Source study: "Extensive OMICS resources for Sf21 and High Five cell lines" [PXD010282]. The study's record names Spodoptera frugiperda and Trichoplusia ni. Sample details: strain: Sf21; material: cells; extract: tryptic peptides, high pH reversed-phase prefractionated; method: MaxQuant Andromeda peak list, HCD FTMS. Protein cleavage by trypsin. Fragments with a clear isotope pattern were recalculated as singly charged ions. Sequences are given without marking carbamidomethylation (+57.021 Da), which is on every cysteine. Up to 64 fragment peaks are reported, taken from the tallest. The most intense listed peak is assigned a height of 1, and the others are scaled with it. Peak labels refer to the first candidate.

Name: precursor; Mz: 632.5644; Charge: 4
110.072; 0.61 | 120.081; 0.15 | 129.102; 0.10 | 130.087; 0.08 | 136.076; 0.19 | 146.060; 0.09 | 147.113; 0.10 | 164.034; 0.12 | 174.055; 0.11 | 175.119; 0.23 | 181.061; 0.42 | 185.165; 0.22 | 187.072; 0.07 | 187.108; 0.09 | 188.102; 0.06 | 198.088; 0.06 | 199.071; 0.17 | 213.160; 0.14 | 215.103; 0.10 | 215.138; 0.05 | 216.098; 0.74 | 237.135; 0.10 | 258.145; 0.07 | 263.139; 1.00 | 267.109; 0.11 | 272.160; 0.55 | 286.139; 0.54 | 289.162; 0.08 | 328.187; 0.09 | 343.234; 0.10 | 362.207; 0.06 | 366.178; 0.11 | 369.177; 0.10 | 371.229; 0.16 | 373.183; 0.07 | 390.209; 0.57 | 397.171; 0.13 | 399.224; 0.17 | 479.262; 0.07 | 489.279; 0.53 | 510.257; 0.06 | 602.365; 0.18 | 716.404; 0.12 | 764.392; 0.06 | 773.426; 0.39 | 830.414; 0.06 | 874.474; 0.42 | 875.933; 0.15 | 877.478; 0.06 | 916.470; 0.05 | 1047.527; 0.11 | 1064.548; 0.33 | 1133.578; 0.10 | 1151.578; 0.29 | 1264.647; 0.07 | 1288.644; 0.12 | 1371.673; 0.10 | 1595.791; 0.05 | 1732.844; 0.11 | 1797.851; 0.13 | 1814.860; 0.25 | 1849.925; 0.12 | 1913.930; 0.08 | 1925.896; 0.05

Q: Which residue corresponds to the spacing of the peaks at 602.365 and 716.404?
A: The observed gap, 114.039, agrees with the residue mass of asparagine (N), 114.043.

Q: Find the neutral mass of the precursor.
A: Result 2526.228 Da; calc: (m/z − 1.00728) × 4.

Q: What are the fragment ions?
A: y(1) +R 175.119; y(2) +N 289.162; y(3) +T 390.209; y(4) +V 489.279; y(5) +L 602.365; y(6) +N 716.404; y(7) +G 773.426; y(8) +T 874.474; y(9) +W(kyn) 1064.548; y(10) +S 1151.578; y(11) +H 1288.644; y(15) 1814.860; y(16) +V 1913.930; b(2) +SQ 216.098; b(17) 1925.896; y(3)-17 373.183; y(9)-17 1047.527; y(10)-18 1133.578; y(12)-64 1371.673; y(16)-64 1849.925; b(2)-18 198.088; b(2)-17 199.071; a(2) 188.102; int VI-28 185.165; int AD 187.072; int DV-28 187.108; int VI 213.160; int DV 215.103; int VH 237.135; int HE 267.109; int ADV 286.139; int DVI 328.187; int VHE 366.178; int ADVI 399.224; int IVHE 479.262; immonium H 110.072

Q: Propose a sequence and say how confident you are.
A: SQADVIVHEIM(ox)HSW(kyn)TGNLVTNR, probable

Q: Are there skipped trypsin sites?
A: Count: 0.

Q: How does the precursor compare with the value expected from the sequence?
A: The calculated m/z comes out at 632.5644, for an error of 0.0 ppm.

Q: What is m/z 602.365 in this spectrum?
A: m/z: 602.365 | Ion: y(5) | Description: the last 5 residues (LVTNR), charge 1+